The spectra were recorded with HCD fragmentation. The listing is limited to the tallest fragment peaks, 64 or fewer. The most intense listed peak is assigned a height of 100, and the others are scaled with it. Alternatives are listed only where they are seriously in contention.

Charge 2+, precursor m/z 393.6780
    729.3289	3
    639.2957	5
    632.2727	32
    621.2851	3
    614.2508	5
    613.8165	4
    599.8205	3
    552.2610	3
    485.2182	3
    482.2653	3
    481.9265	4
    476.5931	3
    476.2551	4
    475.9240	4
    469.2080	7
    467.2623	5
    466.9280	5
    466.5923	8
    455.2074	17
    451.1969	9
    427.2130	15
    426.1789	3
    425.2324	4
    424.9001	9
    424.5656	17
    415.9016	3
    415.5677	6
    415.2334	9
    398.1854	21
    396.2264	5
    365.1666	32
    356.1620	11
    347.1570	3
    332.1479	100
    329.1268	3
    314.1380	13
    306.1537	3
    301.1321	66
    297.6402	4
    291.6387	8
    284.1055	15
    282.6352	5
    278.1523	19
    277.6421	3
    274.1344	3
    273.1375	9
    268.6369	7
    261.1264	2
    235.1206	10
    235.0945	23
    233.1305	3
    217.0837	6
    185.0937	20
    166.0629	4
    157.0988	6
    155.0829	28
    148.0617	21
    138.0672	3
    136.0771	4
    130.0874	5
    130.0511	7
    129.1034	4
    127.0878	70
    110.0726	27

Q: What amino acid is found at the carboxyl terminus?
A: Glutamate, symbol E.

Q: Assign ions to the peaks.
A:
* 148.0617 = y1 +E
* 235.0945 = y2 +S
* 332.1479 = y3 +P
* 469.2080 = y4 +H
* 632.2727 = y5 +Y
* 729.3289 = y6 +P
* 365.1666 = y6(2+)
* 155.0829 = b2 +GP
* 455.2074 = b4 +YH
* 552.2610 = b5 +P
* 639.2957 = b6 +S
* 130.0511 = y1-H2O
* 217.0837 = y2-H2O
* 314.1380 = y3-H2O
* 451.1969 = y4-H2O
* 356.1620 = y6-H2O(2+)
* 621.2851 = b6-H2O
* 127.0878 = a2
* 427.2130 = a4
* 157.0988 = int(PS-CO)
* 185.0937 = int(PS)
* 233.1305 = int(PY-CO)
* 235.1206 = int(HP)
* 261.1264 = int(PY)
* 273.1375 = int(YH-CO)
* 301.1321 = int(YH)
* 398.1854 = int(PYH)
* 485.2182 = int(YHPS)
* 110.0726 = Imm-H
* 136.0771 = Imm-Y

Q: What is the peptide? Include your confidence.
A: GPYHPSE
Confidence in the match: 99%

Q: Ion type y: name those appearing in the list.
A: y1, y2, y3, y4, y5 and y6.

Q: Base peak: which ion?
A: Peak m/z 332.1479 -> y3: the last 3 residues (PSE), charge 1+.

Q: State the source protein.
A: C-C motif chemokine 14 (CCL14, Q16627), residues 28 to 34.